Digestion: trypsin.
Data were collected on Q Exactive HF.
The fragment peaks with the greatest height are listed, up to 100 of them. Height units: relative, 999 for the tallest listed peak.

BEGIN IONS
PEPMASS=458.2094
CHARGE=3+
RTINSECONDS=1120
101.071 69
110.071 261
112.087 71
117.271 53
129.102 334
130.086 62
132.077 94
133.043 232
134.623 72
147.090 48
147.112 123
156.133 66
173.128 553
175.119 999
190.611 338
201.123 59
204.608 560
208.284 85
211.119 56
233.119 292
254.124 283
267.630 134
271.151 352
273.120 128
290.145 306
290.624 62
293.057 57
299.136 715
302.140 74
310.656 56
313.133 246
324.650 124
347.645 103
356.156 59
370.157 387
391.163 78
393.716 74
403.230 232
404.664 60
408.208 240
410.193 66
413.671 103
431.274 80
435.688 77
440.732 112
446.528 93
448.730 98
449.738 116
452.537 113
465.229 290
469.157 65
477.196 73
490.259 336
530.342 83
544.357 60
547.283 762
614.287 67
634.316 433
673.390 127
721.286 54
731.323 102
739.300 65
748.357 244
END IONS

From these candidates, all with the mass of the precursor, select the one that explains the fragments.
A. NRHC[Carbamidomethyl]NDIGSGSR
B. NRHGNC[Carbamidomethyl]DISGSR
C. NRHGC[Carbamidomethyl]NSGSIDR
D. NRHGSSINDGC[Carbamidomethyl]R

Choice C, NRHGC[Carbamidomethyl]NSGSIDR.

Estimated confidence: firm
Fragment annotation: 175.119 [y1], 290.145 [y2], 403.230 [y3], 490.259 [y4], 547.283 [y5], 634.316 [y6], 748.357 [y7], 271.151 [b2], 408.208 [b3], 204.608 [b3++], 465.229 [b4], 233.119 [b4++], 313.133 [b5++], 739.300 [b6], 370.157 [b6++], 413.671 [b7++], 273.120 [y2-NH3], 731.323 [y7-NH3], 254.124 [b2-NH3], 721.286 [b6-H2O], 404.664 [b7-H2O++], 452.537 [precursor-NH3+++], 173.128 [SI-CO internal], 201.123 [SI internal], 469.157 [HGC[Carbamidomethyl]N internal], 110.071 [immonium H], 112.087 [immonium R-NH3], 133.043 [immonium C(cam)]